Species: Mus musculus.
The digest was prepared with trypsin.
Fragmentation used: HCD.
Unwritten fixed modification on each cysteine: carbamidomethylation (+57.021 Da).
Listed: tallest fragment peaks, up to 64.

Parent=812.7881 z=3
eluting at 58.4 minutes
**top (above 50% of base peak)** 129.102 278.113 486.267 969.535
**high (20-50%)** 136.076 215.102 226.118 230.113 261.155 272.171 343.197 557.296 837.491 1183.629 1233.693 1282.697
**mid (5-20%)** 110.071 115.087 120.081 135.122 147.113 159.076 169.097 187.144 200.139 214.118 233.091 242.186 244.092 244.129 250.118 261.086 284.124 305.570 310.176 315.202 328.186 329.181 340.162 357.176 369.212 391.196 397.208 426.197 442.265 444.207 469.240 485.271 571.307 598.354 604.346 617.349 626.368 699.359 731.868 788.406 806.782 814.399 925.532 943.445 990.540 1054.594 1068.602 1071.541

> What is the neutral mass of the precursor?
2435.342 Da = 3 × (m/z − 1.00728).

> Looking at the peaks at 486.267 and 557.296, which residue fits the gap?
The gap comes to 71.029. The residue that fits is alanine (A), residue mass 71.037.

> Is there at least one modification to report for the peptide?
Yes, the peptide is modified: acetylation on the N-terminus.

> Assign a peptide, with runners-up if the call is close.
(ac)-ATLKDQLIVDLLKEEQAPQNK
Chance of being right: 90%
Runners-up: n/a

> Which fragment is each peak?
129.10 (y1-H2O+); 147.11 (y1+); 215.10 (b2+); 244.13 (y2-NH3+); 261.16 (y2+); 310.18 (b3-H2O+); 328.19 (b3+); 340.16 (PQN internal); 357.18 (DQL internal); 426.20 (EQAP internal); 469.24 (y4-NH3+); 485.27 (LKDQ internal); 486.27 (y4+); 557.30 (y5+); 571.31 (b5+); 699.36 (b6+); 806.78 (precursor-H2O+++); 814.40 (y7+); 925.53 (b8+); 943.45 (y8+); 1071.54 (y9+)
Looks chimeric with: TGAIVDVPVGEELLGR (2+, m/z 812.95): 159.08 (b2+); 230.11 (b3+); 343.20 (b4+); 442.27 (b5+); 969.54 (y9+); 1068.60 (y10+); 1183.63 (y11+); 1282.70 (y12+)